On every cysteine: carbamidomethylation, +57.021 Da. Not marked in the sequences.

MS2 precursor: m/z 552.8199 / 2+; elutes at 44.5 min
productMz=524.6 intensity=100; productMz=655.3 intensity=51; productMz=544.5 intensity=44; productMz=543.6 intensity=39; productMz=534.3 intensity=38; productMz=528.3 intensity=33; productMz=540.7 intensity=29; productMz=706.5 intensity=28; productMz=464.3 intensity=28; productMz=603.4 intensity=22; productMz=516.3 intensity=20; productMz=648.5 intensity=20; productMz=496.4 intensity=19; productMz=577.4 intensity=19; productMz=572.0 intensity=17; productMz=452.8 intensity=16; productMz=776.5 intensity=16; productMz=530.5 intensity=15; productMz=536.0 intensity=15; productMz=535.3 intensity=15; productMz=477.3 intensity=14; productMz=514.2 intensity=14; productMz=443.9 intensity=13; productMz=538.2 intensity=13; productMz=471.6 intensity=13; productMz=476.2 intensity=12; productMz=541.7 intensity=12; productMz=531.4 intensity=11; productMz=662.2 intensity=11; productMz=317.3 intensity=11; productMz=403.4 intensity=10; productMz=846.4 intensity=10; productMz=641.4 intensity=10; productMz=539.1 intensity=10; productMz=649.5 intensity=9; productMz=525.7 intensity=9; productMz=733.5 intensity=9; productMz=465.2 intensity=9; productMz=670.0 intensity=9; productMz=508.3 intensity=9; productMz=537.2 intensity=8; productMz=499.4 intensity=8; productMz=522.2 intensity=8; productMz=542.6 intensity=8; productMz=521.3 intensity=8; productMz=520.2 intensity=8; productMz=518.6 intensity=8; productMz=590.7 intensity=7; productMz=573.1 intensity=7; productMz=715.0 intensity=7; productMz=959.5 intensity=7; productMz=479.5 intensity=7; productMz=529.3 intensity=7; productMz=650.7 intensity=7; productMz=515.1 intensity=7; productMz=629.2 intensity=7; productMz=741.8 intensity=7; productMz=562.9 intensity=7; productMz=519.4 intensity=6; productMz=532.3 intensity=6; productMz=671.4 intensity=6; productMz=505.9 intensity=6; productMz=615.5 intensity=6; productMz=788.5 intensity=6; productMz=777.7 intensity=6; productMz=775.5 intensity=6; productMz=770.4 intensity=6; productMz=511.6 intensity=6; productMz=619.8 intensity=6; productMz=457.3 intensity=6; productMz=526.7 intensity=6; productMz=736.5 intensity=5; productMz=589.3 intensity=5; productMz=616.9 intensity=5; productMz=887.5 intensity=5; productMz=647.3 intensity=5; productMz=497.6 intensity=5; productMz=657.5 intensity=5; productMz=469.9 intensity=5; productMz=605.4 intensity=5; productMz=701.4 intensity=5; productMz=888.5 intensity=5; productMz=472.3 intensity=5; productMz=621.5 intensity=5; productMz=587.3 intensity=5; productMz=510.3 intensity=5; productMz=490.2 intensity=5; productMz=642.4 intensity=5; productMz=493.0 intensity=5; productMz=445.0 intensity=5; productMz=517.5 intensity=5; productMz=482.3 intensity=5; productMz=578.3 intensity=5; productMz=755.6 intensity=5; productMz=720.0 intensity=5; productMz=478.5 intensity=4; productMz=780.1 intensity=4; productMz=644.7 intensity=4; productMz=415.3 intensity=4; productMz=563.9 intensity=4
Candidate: LSQQAIFAAR (confident)
Modifications: none | Mass error: +14.9 ppm | Matched intensity: 23% | Bond coverage: 7 of 9 | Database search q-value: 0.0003 | Precursor neutral mass: 1103.625 Da | Stretches of unproven order: A8-R10
Interpreted peaks:
| m/z | ion |
|---|---|
| 317.3 | y3 |
| 464.3 | y4 |
| 577.4 | y5 |
| 648.5 | y6 |
| 776.5 | y7 |
| 452.8 | y8^2 |
| 496.4 | y9^2 |
| 457.3 | b4 |
| 528.3 | b5 |
| 641.4 | b6 |
| 788.5 | b7 |
| 543.6 | p-H2O^2 |
| 465.2 | y4 isotope |
| 529.3 | b5 isotope |
| 578.3 | y5 isotope |
| 642.4 | b6 isotope |
| 649.5 | y6 isotope |
| 777.7 | y7 isotope |

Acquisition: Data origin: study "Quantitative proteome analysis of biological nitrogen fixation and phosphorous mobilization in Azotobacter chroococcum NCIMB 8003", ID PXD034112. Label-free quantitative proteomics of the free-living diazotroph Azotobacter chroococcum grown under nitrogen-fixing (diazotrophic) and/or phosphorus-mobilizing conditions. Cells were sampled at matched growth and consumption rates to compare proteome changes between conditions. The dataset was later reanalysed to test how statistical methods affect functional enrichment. Cells washed in phosphate buffer, sonicated, proteins precipitated with 2D Clean-Up kit, resuspended in urea buffer; label-free LC-MS/MS on Orbitrap Fusion. Sample details: organism: Azotobacter chroococcum; strain: NCIMB 8003; material: cells. For digestion, trypsin was used. Instrument and fragmentation method: Orbitrap Fusion, CID. Fragment m/z values are accurate only to about 0.5.